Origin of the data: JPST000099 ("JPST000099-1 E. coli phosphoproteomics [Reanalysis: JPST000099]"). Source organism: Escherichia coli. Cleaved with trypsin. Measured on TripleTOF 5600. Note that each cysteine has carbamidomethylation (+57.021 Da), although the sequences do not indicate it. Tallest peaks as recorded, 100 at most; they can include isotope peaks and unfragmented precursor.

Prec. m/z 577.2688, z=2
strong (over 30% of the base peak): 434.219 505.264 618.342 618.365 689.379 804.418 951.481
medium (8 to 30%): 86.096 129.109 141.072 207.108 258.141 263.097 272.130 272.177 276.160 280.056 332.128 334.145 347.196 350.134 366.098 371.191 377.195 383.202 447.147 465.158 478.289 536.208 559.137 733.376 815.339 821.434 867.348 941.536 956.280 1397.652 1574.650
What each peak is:
* 276.160 = y2 +EK
* 347.196 = y3 +A
* 434.219 = y4 +S
* 505.264 = y5 +A
* 618.342 = y6 +L
* 689.379 = y7 +A
* 804.418 = y8 +D
* 951.481 = y9 +F
* 350.134 = b3 +DSF
* 465.158 = b4 +D
* 536.208 = b5 +A
* 258.141 = y2-H2O
* 332.128 = b3-H2O
* 447.147 = b4-H2O
* 371.191 = DALA internal
* 86.096 = L/I immonium
Candidate: DSFDALASAEK
Certainty: confident
Chemical formula: C49H76N12O20
Monoisotopic mass: 1152.5299 Da
Explained intensity: 63%
Cleavages seen: 8 of 10
Protein match: Hexitol phosphatase B (hxpB, Q7ADF8)
Organism: Escherichia coli